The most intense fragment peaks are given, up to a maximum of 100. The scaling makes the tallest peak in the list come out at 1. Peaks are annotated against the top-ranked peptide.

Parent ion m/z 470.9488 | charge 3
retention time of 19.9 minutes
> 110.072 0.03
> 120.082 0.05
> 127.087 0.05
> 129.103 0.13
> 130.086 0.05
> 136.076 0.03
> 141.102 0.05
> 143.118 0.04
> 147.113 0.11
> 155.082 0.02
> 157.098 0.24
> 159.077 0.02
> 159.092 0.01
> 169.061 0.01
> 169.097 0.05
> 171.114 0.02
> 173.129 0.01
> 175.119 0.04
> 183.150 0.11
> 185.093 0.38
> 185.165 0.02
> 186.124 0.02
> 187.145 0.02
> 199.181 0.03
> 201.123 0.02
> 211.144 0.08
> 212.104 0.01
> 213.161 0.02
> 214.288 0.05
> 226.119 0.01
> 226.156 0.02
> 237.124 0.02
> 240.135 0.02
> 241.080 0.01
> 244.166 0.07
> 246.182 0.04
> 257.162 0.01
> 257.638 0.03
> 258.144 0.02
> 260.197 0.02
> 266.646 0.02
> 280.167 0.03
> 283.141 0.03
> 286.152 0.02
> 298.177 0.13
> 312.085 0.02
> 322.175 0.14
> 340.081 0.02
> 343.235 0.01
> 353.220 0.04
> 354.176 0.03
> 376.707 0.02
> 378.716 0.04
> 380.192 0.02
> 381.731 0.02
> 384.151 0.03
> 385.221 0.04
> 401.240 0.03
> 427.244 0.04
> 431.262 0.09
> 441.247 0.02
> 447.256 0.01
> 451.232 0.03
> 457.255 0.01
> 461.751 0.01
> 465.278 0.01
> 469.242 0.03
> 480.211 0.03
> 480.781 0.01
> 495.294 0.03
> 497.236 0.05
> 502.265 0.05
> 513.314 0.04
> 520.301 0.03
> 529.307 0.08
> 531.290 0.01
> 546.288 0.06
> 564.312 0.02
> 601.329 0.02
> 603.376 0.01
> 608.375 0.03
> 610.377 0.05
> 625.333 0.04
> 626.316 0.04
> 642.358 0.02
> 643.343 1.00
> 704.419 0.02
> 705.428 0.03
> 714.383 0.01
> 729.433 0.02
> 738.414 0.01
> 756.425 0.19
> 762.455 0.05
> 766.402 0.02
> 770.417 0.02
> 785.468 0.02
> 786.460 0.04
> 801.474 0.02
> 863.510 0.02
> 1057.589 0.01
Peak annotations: 147.11 y1 +K, 603.38 y5, 704.42 y6 +T, 801.47 y7 +P, 401.24 y7++, 286.15 b2 +ER, 385.22 b3 +V, 610.38 b5 +PK, 129.10 y1-H2O, 130.09 y1-NH3, 258.14 y2-H2O
Possible sequences:
1. ERVPKPTITIEK (prob. 90%)
Modified residues: none; Chemical formula: C63H111N17O19; Theoretical neutral mass: 1409.8242 Da; Precursor mass error: +0.3 ppm; Bonds covered: 6 of 11; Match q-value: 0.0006; Source protein: Uncharacterized protein si:ch211-132g1.3 isoform X1 (si:ch211-132g1.3, A0AC58JFY6); Protein's organism: Danio rerio; Measured neutral mass: 1409.825 Da; Residues the ladder does not order: E1-R2, P4-K5, I8-E11
Likely interfering peptide: SPLPDGNLK [z=2] - 185.09 b2, 260.20 y2, 298.18 b3, 431.26 y4, 546.29 y5, 643.34 y6, 756.43 y7

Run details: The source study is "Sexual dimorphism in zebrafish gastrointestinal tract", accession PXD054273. The analysed material came from Danio rerio. Sample details: material: gastrointestinal tract. The protease here was trypsin. Spectra were acquired by HCD fragmentation; the instrument was Q Exactive HF.